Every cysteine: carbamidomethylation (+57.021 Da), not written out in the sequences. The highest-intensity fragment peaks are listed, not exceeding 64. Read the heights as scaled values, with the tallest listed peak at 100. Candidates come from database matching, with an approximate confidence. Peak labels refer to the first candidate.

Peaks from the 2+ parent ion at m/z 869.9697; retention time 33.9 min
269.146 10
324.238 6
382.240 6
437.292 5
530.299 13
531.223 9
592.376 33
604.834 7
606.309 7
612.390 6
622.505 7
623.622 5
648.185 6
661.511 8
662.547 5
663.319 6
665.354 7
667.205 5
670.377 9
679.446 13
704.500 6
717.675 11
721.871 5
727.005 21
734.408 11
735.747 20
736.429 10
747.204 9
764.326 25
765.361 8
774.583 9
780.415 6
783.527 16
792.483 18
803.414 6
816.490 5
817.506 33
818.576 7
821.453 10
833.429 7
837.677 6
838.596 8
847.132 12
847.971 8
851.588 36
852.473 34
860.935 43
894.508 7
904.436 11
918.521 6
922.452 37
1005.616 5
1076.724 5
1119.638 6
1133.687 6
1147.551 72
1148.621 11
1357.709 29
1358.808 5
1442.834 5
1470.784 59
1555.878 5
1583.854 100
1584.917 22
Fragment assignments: y3 +LLH at 382.24 | y5 +PL at 592.38 | y7 +PQ at 817.51 | b6 at 606.31 | b7 +G at 663.32 | b10 +AST at 922.45 | b12 +PQ at 1147.55 | b14 +PL at 1357.71 | b15 +L at 1470.78 | b16 +L at 1583.85 | y10-NH3++ at 530.30 | b10-H2O at 904.44 | a16 at 1555.88
Interpretation: SRFSGAGASTPQPLLLH
Probability correct: 90%
PTMs: none
Formula: C77H123N23O23
Precursor error: +5.0 ppm
Bonds covered: 7 of 16
Peptide ends: one end was not made by the enzyme
Residues whose order the peaks leave open: S1-A6, A8-T10, P11-Q12, P13-L14

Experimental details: The sample: run type: standard; material: synthetic tryptic peptide pool. Mass spectrometer Orbitrap Fusion ETD, fragmentation CID. Sample: chemically synthesised peptides.